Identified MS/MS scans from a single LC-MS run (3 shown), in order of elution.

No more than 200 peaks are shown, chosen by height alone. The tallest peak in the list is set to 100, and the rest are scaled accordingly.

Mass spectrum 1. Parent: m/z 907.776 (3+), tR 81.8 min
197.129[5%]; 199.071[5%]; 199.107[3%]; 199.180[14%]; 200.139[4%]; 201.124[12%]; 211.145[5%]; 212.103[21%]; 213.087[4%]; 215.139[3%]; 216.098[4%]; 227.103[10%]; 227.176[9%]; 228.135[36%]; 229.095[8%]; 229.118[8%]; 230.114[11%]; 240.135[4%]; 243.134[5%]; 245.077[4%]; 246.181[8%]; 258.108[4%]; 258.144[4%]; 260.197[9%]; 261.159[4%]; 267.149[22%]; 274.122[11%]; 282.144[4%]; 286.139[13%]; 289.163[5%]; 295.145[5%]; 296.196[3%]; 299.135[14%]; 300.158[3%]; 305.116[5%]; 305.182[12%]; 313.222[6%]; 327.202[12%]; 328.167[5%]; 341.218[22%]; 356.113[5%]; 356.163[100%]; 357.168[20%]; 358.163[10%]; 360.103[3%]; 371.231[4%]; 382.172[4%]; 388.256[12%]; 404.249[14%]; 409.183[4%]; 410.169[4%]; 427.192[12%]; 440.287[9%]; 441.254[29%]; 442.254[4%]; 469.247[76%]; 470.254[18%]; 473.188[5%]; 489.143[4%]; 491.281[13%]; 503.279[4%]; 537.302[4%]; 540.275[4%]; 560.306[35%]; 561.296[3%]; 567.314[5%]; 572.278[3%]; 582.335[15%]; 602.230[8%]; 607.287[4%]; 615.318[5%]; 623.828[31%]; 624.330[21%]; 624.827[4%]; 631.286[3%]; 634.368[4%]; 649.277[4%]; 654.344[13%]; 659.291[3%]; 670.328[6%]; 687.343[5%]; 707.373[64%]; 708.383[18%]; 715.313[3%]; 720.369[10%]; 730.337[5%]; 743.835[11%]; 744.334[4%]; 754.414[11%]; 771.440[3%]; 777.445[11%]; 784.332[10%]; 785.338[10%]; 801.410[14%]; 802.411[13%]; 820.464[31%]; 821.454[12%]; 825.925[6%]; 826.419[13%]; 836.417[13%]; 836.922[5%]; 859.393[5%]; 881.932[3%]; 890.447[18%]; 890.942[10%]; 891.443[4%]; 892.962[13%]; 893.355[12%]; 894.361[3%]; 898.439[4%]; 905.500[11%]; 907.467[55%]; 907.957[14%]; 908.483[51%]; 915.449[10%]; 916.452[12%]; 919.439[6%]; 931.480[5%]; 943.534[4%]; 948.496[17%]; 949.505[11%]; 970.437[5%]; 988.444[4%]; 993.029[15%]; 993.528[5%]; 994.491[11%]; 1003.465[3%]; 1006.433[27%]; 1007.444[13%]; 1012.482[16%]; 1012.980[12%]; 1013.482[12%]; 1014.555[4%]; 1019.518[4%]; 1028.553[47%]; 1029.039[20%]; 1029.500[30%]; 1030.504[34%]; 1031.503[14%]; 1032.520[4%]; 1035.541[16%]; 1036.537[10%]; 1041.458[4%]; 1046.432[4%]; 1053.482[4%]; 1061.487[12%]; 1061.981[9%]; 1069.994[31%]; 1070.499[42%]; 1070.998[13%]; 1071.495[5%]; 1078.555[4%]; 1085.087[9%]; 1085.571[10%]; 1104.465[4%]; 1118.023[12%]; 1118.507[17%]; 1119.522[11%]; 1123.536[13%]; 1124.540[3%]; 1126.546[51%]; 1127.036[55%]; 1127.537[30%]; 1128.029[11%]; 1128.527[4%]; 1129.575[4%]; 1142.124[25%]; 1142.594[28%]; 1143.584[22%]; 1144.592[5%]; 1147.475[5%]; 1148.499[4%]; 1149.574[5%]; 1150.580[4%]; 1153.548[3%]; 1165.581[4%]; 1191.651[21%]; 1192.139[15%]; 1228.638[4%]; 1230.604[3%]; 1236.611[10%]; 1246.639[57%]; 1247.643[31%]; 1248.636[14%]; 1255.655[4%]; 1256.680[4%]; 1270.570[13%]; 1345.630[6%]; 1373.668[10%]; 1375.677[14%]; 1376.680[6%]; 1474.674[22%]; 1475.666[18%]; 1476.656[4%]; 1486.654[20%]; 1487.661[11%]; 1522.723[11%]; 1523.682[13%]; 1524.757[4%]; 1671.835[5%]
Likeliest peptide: FFSC[Carbamidomethyl]LESFTQSELINNFYSSAVK selected as M+3, probability 85%
Marked peaks:
y2+	246.181
a2+	267.149
b2+	295.145
b3+	382.172
y4+	404.249
y5+	491.281
y6+	654.344
b6+	784.332
b6+ 13C	785.338
y7+	801.410
y7+ 13C	802.411
y8+	915.449
y8+ 13C	916.452
y9+	1029.500
y9+ 13C	1030.504
y9+ 13C2	1031.503
y11+	1255.655

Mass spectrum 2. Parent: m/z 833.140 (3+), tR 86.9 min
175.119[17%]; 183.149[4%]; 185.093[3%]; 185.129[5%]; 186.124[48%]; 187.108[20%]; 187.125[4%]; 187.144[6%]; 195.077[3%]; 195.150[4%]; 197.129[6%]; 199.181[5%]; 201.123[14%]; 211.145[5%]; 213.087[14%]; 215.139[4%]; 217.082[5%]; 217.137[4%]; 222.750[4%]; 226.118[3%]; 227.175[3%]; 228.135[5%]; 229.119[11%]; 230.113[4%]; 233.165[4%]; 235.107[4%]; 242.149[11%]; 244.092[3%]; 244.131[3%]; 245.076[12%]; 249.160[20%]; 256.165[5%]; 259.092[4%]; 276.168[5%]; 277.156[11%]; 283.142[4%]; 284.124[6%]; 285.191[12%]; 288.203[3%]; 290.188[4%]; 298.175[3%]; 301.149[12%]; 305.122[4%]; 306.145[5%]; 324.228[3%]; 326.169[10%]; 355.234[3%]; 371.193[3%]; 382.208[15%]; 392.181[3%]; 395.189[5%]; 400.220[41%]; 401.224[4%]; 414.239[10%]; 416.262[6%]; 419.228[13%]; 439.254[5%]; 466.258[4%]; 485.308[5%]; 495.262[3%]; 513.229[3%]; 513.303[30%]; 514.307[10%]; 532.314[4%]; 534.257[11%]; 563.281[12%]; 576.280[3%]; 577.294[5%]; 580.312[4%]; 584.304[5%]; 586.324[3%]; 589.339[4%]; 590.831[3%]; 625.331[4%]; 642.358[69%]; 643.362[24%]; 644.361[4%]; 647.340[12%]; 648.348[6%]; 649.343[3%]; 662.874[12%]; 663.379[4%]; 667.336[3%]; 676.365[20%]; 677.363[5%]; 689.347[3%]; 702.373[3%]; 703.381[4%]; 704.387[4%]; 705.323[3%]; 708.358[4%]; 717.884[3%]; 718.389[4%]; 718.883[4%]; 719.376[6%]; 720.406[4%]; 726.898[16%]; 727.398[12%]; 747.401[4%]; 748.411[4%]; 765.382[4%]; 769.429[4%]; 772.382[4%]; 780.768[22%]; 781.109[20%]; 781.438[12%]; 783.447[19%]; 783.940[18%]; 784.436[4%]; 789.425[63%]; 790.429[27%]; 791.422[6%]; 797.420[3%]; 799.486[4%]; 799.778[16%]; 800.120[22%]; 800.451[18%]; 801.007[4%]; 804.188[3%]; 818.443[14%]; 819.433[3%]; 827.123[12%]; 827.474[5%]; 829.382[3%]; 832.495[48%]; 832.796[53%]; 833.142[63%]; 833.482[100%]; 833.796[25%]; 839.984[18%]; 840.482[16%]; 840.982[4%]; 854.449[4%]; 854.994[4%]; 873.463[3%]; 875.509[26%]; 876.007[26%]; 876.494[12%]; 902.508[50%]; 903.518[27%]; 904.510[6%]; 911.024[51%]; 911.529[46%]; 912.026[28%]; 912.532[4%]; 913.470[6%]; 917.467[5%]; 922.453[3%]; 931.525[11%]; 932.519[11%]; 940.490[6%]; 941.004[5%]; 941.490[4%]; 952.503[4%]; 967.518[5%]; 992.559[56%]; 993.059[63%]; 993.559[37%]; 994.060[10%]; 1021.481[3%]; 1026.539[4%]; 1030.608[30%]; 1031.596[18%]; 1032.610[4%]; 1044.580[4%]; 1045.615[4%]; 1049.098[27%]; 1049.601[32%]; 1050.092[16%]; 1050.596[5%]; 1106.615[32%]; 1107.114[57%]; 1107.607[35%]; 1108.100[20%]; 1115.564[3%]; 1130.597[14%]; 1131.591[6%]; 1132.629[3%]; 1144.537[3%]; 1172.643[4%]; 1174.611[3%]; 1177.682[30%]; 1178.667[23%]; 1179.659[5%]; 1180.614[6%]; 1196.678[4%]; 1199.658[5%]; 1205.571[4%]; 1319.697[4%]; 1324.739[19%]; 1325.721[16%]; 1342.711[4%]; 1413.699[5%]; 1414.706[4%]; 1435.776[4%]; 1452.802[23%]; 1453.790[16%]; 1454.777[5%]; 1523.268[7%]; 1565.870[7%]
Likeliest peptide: VGKDLYAALIQFFKLFPELQR selected as M+1, probability 99%
Marked peaks:
y1+	175.119
int AL	185.129
int GK	186.124
int GK 13C	187.125
int LI-CO	199.181
int DL-CO	201.123
int LI	227.175
int DL	229.119
int YA	235.107
int IQ	242.149
int KD	244.131
int LY-CO	249.160
int AAL	256.165
int FK	276.168
int LY	277.156
b3+	285.191
int GKD	301.149
int YAA	306.145
int LIQ	355.234
int ELQ	371.193
b4-H2O+	382.208
int DLY	392.181
b4+	400.220
b4+ 13C	401.224
y3+	416.262
int LYAA	419.228
a5+	485.308
b5+	513.303
b5+ 13C	514.307
y9++	589.339
y5-NH3+	625.331
y5+	642.358
y5+ 13C	643.362
y5+ 13C2	644.361
y10++	662.874
y10++ 13C	663.379
b6+	676.365
b6+ 13C	677.363
y11-NH3++	718.389
y11++	726.898
y11++ 13C	727.398
b7+	747.401
b7+ 13C	748.411
y12++	783.447
y6+	789.425
y6+ 13C	790.429
y20+++	799.778
b8+	818.443
precursor-NH3+++	827.123
y13++	839.984
y13++ 13C	840.482
y13++ 13C2	840.982
y14++	875.509
y14++ 13C	876.007
y7+	902.508
y7+ 13C	903.518
y15++	911.024
y15++ 13C	911.529
y15++ 13C2	912.026
y15++ 13C3	912.532
b9+	931.525
y16++	992.559
y16++ 13C	993.059
y16++ 13C2	993.559
y16++ 13C3	994.060
y8+	1030.608
y17++	1049.098
y17++ 13C	1049.601
y18++	1106.615
y18++ 13C	1107.114
y18++ 13C2	1107.607
y18++ 13C3	1108.100
y9+	1177.682
y10+	1324.739
y11-NH3+	1435.776
y11+	1452.802
y12+	1565.870

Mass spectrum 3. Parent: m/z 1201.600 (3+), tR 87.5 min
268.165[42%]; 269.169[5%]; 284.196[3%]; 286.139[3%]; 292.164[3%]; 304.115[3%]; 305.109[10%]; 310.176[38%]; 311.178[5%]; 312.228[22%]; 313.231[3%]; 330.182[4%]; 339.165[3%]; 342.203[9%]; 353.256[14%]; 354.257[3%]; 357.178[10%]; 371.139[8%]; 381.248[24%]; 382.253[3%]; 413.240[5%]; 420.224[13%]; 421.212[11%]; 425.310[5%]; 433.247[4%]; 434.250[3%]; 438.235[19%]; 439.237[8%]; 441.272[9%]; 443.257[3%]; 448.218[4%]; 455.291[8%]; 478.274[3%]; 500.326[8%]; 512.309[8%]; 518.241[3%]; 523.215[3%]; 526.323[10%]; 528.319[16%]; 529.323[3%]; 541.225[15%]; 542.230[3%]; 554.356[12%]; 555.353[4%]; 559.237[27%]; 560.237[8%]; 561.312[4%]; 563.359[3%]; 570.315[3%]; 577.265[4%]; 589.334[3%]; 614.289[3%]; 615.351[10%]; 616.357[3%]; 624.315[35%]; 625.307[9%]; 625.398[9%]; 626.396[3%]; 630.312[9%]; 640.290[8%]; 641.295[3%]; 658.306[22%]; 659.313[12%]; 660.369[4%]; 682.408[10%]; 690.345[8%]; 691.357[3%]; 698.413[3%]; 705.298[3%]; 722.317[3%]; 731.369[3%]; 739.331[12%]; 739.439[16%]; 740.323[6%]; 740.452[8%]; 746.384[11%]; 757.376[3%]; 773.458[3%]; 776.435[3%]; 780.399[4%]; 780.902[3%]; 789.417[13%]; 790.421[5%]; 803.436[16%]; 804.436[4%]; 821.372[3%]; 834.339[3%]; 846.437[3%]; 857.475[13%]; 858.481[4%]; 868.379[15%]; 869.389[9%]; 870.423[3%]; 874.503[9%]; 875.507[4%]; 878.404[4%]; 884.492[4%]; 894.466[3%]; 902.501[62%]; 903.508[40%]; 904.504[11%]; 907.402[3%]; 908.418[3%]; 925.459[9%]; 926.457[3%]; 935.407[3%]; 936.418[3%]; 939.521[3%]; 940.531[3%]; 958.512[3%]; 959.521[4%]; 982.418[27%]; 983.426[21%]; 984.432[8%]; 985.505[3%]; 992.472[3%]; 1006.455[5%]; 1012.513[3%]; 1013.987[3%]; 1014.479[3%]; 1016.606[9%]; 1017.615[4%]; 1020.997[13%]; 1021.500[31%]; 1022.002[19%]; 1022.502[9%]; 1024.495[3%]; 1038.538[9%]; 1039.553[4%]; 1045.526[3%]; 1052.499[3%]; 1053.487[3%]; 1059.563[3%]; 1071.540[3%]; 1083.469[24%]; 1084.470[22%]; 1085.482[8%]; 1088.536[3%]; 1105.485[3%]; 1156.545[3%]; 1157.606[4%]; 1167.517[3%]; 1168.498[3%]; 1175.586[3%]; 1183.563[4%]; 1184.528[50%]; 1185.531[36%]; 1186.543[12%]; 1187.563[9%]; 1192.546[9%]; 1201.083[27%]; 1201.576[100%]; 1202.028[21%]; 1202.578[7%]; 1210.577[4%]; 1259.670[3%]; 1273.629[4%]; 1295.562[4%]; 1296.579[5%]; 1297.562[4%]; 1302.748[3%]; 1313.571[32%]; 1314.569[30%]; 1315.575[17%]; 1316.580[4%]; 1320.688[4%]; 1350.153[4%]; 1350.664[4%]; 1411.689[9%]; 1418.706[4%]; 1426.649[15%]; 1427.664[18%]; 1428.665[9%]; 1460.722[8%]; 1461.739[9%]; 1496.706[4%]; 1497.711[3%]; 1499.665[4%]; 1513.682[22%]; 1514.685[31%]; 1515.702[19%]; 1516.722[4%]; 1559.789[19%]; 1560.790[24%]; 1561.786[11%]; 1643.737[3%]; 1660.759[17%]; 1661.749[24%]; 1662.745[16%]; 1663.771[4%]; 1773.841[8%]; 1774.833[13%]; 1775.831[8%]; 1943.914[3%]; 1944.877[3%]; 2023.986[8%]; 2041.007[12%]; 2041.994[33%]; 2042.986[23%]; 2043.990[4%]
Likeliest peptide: VLVLEAGGYPSATSDVPGLLFSLETTNEDWQYK selected as M+3, probability 99%
Marked peaks:
int PGL	268.165
int PGL 13C	269.169
int GLL	284.196
y2-H2O+	292.164
int TSD	304.115
y2+	310.176
y2+ 13C	311.178
b3+	312.228
b3+ 13C	313.231
int VLE	342.203
int PSAT	357.178
int PGLL	381.248
int PGLL 13C	382.253
int VLEA	413.240
y3-H2O+	420.224
y3-NH3+	421.212
b4+	425.310
y3+	438.235
y3+ 13C	439.237
int PGLLF	528.319
int PGLLF 13C	529.323
b5+	554.356
int PSATSD	559.237
int PSATSD 13C	560.237
int PGLLFS	615.351
int PGLLFS 13C	616.357
y4+	624.315
b6+	625.398
b6+ 13C	626.396
b7+	682.408
y5-NH3+	722.317
y5+	739.331
b8+	739.439
y6+	868.379
y6+ 13C	869.389
a9+	874.503
a9+ 13C	875.507
y14-H2O++	878.404
b9-H2O+	884.492
b9+	902.501
b9+ 13C	903.508
b9+ 13C2	904.504
y7+	982.418
y7+ 13C	983.426
y7+ 13C2	984.432
y17++	1020.997
y17++ 13C	1021.500
y17++ 13C2	1022.002
y17++ 13C3	1022.502
y8+	1083.469
y8+ 13C	1084.470
y8+ 13C2	1085.482
b12+	1157.606
y9-NH3+	1167.517
y9+	1184.528
y9+ 13C	1185.531
y9+ 13C2	1186.543
y10-H2O+	1295.562
y10+	1313.571
y10+ 13C	1314.569
y10+ 13C2	1315.575
y10+ 13C3	1316.580
y11+	1426.649
y11+ 13C	1427.664
y11+ 13C2	1428.665
b15+	1460.722
y12+	1513.682
y28-H2O++	1514.685
b16+	1559.789
b16+ 13C	1560.790
b16+ 13C2	1561.786
y13-NH3+	1643.737
y13+	1660.759
y13+ 13C	1661.749
y13+ 13C2	1662.745
y14+	1773.841
y14+ 13C	1774.833
y14+ 13C2	1775.831
y16+	1943.914
y17-NH3+	2023.986
y17+	2041.007
y17+ 13C	2041.994
y17+ 13C2	2042.986
y17+ 13C3	2043.990

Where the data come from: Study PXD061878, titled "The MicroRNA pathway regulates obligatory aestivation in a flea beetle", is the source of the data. Organism(s): Psylliodes chrysocephalus. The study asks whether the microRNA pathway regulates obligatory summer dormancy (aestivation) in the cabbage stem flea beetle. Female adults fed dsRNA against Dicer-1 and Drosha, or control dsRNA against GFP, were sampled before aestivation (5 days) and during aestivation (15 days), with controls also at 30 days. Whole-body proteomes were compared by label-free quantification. Conditions of this sample: material: whole body, adult females (pool of 4). Cleaved with trypsin. The mass spectrometer used was Q Exactive, with HCD as the fragmentation method.